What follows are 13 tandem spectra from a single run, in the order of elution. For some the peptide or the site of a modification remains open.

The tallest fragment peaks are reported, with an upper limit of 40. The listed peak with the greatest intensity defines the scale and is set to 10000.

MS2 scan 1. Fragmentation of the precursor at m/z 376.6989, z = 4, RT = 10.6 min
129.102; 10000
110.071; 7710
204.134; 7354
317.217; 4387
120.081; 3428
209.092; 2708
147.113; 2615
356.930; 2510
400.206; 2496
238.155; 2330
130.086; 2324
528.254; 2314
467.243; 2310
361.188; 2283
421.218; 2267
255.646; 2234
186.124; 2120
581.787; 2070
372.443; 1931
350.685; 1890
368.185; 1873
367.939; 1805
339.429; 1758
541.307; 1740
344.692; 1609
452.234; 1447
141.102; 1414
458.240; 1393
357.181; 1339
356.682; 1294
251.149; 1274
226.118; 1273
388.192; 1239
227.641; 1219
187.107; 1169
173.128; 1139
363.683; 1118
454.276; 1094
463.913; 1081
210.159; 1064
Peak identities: 110.071 [imm. H], 120.081 [imm. F], 129.102 [y1-H2O+], 130.086 [y1-NH3+], 147.113 [y1+], 186.124 [y2-H2O+], 187.107 [y2-NH3+], 204.134 [y2+], 226.118 [b2-NH3+], 227.641 [y4++], 251.149 [int HL], 317.217 [y3+], 344.692 [y6++], 372.443 [parent-NH3++++], 388.192 [y9+++], 400.206 [y7-H2O++], 421.218 [y10+++], 454.276 [y4+], 463.913 [y11+++], 541.307 [y5+], 581.787 [y9++]
Top candidate: NKVC[+57.0215]K[+57.0215]EFSHLGK (prob. 0.65); alternatively NKVC[+57.0215]KE[+57.0215]FSHLGK (prob. 0.05)
Localization is not certain.

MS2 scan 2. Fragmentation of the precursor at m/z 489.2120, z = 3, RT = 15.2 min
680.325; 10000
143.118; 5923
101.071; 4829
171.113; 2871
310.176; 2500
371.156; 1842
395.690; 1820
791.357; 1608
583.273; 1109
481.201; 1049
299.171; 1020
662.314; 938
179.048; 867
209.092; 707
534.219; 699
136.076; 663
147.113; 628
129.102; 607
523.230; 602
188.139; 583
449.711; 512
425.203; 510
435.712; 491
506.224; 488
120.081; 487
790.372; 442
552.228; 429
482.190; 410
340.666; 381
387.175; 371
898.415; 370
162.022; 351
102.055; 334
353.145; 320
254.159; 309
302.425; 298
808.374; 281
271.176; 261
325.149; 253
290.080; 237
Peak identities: 102.055 [imm. E], 136.076 [imm. Y], 179.048 [y1+], 254.159 [b2+], 290.080 [y2-H2O+], 449.711 [b8++], 523.230 [b9++], 898.415 [b8+]
Top candidate: RPHETGGYM[+15.9949]LEC[+57.0215] (prob. 0.70)

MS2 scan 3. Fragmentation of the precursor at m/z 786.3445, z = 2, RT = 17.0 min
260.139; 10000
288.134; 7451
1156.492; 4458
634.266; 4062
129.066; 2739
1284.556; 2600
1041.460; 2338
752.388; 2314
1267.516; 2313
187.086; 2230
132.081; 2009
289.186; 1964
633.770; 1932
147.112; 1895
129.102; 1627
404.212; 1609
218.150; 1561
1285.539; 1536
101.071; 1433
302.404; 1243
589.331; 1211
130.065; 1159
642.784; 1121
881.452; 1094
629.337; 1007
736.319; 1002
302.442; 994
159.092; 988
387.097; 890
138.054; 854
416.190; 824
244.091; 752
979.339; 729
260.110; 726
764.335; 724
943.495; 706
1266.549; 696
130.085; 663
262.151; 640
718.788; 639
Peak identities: 101.071 [imm. Q], 129.102 [y1-H2O+], 130.085 [y1-NH3+], 147.112 [y1+], 159.092 [imm. W], 218.150 [y2+], 244.091 [int QD], 260.139 [a2+], 288.134 [b2+], 289.186 [y3+], 404.212 [y4+], 416.190 [b3+], 589.331 [y5+], 633.770 [y10-H2O++], 634.266 [y10-NH3++], 642.784 [y10++], 752.388 [y6+], 881.452 [y7+], 1041.460 [y8+], 1156.492 [y9+], 1266.549 [y10-H2O+], 1267.516 [y10-NH3+], 1284.556 [y10+]
Top candidate: TWQDC[+57.0215]EYK[+57.0215]DAAK (prob. 0.75)

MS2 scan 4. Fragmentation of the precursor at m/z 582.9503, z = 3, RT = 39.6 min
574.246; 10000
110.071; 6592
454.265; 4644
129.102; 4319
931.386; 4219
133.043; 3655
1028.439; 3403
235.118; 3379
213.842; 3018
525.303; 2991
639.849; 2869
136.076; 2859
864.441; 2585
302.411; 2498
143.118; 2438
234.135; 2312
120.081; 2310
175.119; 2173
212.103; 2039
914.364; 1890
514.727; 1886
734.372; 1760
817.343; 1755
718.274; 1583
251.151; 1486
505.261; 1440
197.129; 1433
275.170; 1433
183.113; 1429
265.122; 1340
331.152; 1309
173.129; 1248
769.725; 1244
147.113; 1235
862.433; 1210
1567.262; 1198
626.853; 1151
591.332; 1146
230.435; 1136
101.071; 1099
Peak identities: 101.071 [imm. Q], 129.102 [y1-H2O+], 133.043 [imm. C(cam)], 147.113 [y1+], 197.129 [b2+], 275.170 [y3+], 454.265 [b5+], 505.261 [y5+], 525.303 [b6+], 734.372 [y7+], 862.433 [y8+]
Top candidate: [+26.0157]-LGSLGAAC[+57.0215]EQTQTEGAK (prob. 0.85)
Monoisotopic mass: 1745.8254 Da
Bond coverage: 8 of 16
From protein: Complement component C8 alpha chain (C8A, P07357)

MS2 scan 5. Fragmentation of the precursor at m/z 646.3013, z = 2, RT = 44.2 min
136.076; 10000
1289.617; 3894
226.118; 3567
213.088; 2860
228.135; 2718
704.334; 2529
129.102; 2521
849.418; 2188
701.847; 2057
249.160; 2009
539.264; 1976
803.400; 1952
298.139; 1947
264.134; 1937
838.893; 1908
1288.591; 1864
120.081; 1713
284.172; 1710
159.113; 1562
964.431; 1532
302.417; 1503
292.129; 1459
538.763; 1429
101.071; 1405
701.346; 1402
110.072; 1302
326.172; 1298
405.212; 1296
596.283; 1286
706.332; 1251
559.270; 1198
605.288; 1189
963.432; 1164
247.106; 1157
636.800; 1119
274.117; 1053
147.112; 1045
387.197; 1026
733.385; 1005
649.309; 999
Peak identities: 110.072 [imm. H], 120.081 [imm. F], 129.102 [y1-H2O+], 136.076 [imm. Y], 147.112 [y1+], 284.172 [y2+], 298.139 [a3+], 704.334 [y6+], 803.400 [y7+]
Top candidate: D[-18.0106]DLYVSDAFHK (prob. 0.20); alternatively DD[-18.0106]LYVSDAFHK (prob. 0.20)
Localization is not certain.

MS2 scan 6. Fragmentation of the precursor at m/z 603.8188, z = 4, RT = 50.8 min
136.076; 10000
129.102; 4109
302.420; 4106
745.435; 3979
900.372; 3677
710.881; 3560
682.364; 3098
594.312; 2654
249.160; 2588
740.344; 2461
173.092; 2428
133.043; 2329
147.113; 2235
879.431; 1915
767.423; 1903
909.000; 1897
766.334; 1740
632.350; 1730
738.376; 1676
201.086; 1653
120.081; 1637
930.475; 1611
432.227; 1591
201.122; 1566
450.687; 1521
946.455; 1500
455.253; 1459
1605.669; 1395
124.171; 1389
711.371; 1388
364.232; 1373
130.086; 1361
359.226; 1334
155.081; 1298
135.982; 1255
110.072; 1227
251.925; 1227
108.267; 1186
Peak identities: 110.072 [imm. H], 129.102 [y1-H2O+], 130.086 [y1-NH3+], 147.113 [y1+], 173.092 [a2+], 201.086 [b2+], 455.253 [y12+++], 682.364 [y12++], 710.881 [y13++], 766.334 [b7+], 767.423 [y14++], 879.431 [b8+], 909.000 [y17++]
Top candidate: AEEEHLGILGPQLHADVGDK[+57.0215]VK (prob. 0.20); alternatively AEEEHLGILGPQLH[+57.0215]ADVGDKVK (prob. 0.15)
Localization is not certain.

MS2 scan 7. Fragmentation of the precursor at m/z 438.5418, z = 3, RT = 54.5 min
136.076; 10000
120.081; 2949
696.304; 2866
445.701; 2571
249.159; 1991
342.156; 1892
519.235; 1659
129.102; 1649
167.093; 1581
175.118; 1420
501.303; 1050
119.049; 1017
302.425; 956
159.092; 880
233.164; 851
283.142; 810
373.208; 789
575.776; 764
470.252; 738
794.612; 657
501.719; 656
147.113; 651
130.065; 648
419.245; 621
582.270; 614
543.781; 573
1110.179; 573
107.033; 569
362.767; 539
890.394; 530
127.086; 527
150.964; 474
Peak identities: 120.081 [imm. F], 136.076 [imm. Y], 175.118 [y1+], 249.159 [a2+], 342.156 [int FH[+57.0215]], 445.701 [y6++], 519.235 [y7++], 575.776 [y8++], 582.270 [y4+], 890.394 [y6+]
Top candidate: YIFH[+57.0215]NFMER (prob. 0.75)

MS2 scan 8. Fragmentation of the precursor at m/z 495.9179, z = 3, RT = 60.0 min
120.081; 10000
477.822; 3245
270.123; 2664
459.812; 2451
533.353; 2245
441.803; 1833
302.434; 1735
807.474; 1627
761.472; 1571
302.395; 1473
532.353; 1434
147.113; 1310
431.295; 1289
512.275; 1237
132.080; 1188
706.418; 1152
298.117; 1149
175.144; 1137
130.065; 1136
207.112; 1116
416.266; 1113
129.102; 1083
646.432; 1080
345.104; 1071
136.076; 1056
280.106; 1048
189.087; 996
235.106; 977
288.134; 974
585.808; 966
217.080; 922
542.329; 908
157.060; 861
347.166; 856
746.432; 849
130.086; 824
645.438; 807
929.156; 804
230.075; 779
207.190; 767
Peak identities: 120.081 [imm. F], 129.102 [y1-H2O+], 130.086 [y1-NH3+], 147.113 [y1+], 288.134 [a2+], 298.117 [b2-H2O+], 431.295 [y3+], 512.275 [y8++], 542.329 [y4-NH3+], 585.808 [y9++], 706.418 [y5+], 807.474 [y6+]
Top candidate: EWFSETFQK[+57.0215]VK (prob. 0.75)

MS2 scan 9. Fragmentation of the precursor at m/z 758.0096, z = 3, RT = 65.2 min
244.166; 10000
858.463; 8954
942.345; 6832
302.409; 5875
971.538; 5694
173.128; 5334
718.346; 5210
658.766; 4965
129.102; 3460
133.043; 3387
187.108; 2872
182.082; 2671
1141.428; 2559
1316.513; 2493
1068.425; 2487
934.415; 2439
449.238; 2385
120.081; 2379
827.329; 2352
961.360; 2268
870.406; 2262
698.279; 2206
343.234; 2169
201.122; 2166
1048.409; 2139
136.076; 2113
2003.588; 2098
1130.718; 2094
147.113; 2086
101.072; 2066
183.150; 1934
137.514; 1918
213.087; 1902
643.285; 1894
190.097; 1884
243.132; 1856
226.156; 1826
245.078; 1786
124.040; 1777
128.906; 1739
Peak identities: 101.072 [imm. Q], 129.102 [y1-H2O+], 133.043 [imm. C(cam)], 136.076 [imm. Y], 147.113 [y1+], 226.156 [y2-H2O+], 244.166 [y2+], 343.234 [y3+], 698.279 [b5+], 827.329 [b6+], 858.463 [y8+], 942.345 [b7+], 971.538 [y9+]
Top candidate: K[+58.0055]C[+57.0215]SYTEDAQC[+57.0215]IDGTIEVPK (prob. 0.75)

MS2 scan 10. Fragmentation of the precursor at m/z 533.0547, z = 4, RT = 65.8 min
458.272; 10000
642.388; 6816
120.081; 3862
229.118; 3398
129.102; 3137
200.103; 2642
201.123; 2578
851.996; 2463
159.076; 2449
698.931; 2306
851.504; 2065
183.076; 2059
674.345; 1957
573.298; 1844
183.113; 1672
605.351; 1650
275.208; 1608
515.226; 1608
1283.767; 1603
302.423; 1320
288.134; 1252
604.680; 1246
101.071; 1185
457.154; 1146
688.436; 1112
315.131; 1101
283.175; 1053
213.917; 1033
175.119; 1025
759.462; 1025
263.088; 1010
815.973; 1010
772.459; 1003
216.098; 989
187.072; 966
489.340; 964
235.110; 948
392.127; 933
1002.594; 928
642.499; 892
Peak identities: 101.071 [imm. Q], 120.081 [imm. F], 129.102 [y1-H2O+], 201.123 [a2+], 229.118 [b2+], 275.208 [y2+], 315.131 [int DAQ], 489.340 [y4+], 642.388 [y11++], 688.436 [y6+], 698.931 [y12++], 759.462 [y7+], 772.459 [y13++], 815.973 [y14++], 851.504 [y15++], 1283.767 [y11+]
Top candidate: LDAQASFLPK[+57.0215]ELAAQTIKK (prob. 0.65); alternatively LDAQASFLPKE[+57.0215]LAAQTIKK (prob. 0.05)
Localization is not certain.

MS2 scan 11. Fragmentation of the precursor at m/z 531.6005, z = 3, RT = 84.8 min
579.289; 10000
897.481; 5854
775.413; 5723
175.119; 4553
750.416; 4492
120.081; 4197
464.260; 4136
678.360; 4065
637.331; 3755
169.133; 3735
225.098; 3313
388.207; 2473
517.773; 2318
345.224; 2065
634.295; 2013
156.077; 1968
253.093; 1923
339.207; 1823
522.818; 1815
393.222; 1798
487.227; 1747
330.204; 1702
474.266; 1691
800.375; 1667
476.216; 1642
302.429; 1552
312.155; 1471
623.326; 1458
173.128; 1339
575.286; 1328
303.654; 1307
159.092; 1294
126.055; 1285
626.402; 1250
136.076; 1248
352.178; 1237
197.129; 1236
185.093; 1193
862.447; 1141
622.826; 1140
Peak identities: 120.081 [imm. F], 159.092 [imm. W], 169.133 [int PV-CO], 175.119 [y1+], 185.093 [int PS], 197.129 [int PV], 312.155 [int PVD], 388.207 [y7++], 393.222 [y3+], 464.260 [y4+], 487.227 [b3+], 579.289 [y5+], 634.295 [b4+], 678.360 [y6+], 775.413 [y7+], 800.375 [b6-H2O+], 862.447 [y8+]
Top candidate: WK[+58.0055]NFPSPVDAAFR (prob. 0.70)

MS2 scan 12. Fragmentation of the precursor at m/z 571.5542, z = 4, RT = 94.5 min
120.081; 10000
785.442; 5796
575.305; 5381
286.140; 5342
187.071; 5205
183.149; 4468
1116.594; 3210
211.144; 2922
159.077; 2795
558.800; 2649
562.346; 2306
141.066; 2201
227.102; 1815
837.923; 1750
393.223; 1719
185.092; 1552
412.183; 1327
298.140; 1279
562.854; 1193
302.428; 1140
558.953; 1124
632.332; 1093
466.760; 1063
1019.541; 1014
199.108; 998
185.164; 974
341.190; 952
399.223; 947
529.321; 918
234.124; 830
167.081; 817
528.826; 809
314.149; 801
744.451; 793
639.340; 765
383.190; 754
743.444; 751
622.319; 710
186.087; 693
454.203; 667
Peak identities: 120.081 [imm. F], 159.077 [a2+], 167.081 [int PS-H2O], 183.149 [int LP-CO], 185.092 [int PS], 186.087 [int AN], 187.071 [b2+], 199.108 [int PE-CO], 211.144 [int LP], 227.102 [int PE], 286.140 [b3+], 298.140 [int PEA], 341.190 [y2+], 393.223 [y6++], 399.223 [b4+], 412.183 [int PEAN], 466.760 [y7++], 558.800 [y9++], 558.953 [y14+++], 575.305 [y4+], 622.319 [int PLPEAN], 632.332 [y10++], 639.340 [int PLPHH[+57.0215]], 785.442 [y6+], 837.923 [y14++], 1019.541 [y8+], 1116.594 [y9+]
Top candidate: GEVLPLPEANFPSFPLPHH[+57.0215]K (prob. 0.55); alternatively GEVLPLPEANFPSFPLPH[+57.0215]HK (prob. 0.10); alternatively GEVLPLPEANFPSFPLPHHK[+57.0215] (prob. 0.10)
Localization is not certain.

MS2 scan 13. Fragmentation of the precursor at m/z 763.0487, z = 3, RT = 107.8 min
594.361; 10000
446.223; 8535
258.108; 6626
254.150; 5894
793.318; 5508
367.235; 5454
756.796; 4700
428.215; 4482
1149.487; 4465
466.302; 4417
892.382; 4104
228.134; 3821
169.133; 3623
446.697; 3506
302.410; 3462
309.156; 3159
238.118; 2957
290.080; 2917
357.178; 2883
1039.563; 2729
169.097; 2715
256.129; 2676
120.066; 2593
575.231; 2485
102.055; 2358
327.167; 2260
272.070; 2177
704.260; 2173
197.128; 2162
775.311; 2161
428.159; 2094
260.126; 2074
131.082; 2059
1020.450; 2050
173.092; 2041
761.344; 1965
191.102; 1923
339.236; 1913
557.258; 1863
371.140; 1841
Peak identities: 102.055 [a1+], 120.066 [y1+], 169.097 [int PA], 169.133 [int VP-CO], 173.092 [y2-H2O+], 191.102 [y2+], 197.128 [int VP], 228.134 [int VQ], 238.118 [int PAS-H2O], 254.150 [int PVG], 256.129 [int PAS], 258.108 [int QE], 260.126 [y3-H2O+], 272.070 [b2-H2O+], 290.080 [b2+], 327.167 [int PASA], 357.178 [int VQE], 367.235 [int PVGL], 371.140 [b3-H2O+], 428.159 [b4-H2O+], 428.215 [y5-H2O+], 446.223 [y5+], 466.302 [int PVGLV], 557.258 [y6-NH3+], 575.231 [b5-H2O+], 594.361 [int PVGLVQ], 704.260 [b6-H2O+], 775.311 [b7-H2O+], 793.318 [b7+], 892.382 [b8+], 1020.450 [b9+], 1039.563 [y11+], 1149.487 [b10+]
Top candidate: EC[+57.0215]VGFEAVQEVPVGLVQPASAT (prob. 0.90)
Monoisotopic mass: 2286.1202 Da
Bond coverage: 9 of 21

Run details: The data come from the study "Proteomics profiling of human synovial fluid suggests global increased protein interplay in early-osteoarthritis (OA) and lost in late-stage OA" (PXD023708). The sample analysed here came from Homo sapiens. Recorded for this sample: material: synovial fluid; clinical group: knee osteoarthritis. Digestion enzyme: trypsin. Recorded with HCD fragmentation (instrument: Q Exactive HF-X).